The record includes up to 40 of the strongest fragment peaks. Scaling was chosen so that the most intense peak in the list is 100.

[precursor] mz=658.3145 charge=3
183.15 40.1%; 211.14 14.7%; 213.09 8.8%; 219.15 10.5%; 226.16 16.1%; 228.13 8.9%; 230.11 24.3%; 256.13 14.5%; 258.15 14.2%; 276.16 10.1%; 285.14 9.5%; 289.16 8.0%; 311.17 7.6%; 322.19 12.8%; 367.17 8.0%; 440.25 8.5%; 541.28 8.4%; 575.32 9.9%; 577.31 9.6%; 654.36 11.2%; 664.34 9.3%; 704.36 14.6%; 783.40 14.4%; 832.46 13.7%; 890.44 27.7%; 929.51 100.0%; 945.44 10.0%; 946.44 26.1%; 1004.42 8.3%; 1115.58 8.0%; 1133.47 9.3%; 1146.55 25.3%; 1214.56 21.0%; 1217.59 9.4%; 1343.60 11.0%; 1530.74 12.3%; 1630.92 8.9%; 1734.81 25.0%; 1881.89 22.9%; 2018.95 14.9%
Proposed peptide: LSQFESYIDPEINDFR (low, 60%)
Fragment matches: 890.44 = y7; 322.19 = y2; 664.34 = y5; 311.17 = b3-H2O

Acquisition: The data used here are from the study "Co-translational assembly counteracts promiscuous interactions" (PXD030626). Organism(s): Saccharomyces cerevisiae. Sample details: material: affinity pull-down eluate. The peptides result from digestion with trypsin. Note that the instrument was Orbitrap Fusion Lumos. Charge deconvolution was applied to those fragments whose charge was readable.